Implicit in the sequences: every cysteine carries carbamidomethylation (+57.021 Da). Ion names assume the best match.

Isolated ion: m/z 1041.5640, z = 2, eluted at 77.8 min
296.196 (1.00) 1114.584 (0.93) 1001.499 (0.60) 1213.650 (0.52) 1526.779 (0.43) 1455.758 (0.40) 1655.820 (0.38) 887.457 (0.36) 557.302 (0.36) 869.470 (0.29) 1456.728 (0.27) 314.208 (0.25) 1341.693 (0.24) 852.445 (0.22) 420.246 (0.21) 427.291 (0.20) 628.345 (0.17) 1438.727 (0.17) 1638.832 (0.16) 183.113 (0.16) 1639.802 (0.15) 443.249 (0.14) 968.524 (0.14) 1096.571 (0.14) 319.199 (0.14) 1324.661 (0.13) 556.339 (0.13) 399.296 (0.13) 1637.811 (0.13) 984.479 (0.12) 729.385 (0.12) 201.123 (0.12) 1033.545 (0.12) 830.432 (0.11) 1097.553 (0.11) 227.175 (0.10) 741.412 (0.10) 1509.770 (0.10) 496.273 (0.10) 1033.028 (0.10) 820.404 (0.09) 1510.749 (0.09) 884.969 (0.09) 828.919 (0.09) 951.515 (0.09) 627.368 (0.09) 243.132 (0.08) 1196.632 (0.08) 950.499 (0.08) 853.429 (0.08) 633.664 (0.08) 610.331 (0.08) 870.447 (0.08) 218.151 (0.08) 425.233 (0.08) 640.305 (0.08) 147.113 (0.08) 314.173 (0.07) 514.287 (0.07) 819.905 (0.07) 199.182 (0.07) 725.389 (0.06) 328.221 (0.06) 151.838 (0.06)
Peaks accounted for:
m/z 147.113: y1
m/z 218.151: y2
m/z 319.199: y3
m/z 420.246: y4
m/z 557.302: y5
m/z 628.345: y6
m/z 729.385: y7
m/z 830.432: y8
m/z 887.457: y9
m/z 1001.499: y10
m/z 1114.584: y11
m/z 1213.650: y12
m/z 1341.693: y13
m/z 1455.758: y14
m/z 1526.779: y15
m/z 1655.820: y16
m/z 884.969: y17 2+
m/z 201.123: b2
m/z 314.208: b3
m/z 427.291: b4
m/z 556.339: b5
m/z 627.368: b6
m/z 741.412: b7
m/z 869.470: b8
m/z 968.524: b9
m/z 610.331: y6-H2O
m/z 870.447: y9-NH3
m/z 984.479: y10-NH3
m/z 1096.571: y11-H2O
m/z 1097.553: y11-NH3
m/z 1196.632: y12-NH3
m/z 1324.661: y13-NH3
m/z 1438.727: y14-NH3
m/z 1509.770: y15-NH3
m/z 1637.811: y16-H2O
m/z 1638.832: y16-NH3
m/z 819.905: y16-NH3 2+
m/z 183.113: b2-H2O
m/z 296.196: b3-H2O
m/z 852.445: b8-NH3
m/z 951.515: b9-NH3
m/z 399.296: a4
m/z 199.182: internal LI-CO
m/z 227.175: internal LI
m/z 243.132: internal IE
m/z 314.173: internal IEA
m/z 328.221: internal TLI
m/z 820.404: y16-NH3 2+ M+1
Plausible peptides:
  VTLIEANQVLNGTTAHTTAK: 99%
Mods: none | Elemental formula: C89H152N26O31

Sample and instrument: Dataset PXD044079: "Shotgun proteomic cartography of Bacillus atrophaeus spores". Organism(s): Bacillus atrophaeus ATCC 9372. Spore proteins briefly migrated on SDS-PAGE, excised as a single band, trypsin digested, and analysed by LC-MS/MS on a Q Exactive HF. Conditions of this sample: strain: ATCC 9372; material: spores; extract: SDS-PAGE single band, trypsin digest. Proteins were proteolysed with trypsin. Data were collected on Q Exactive HF.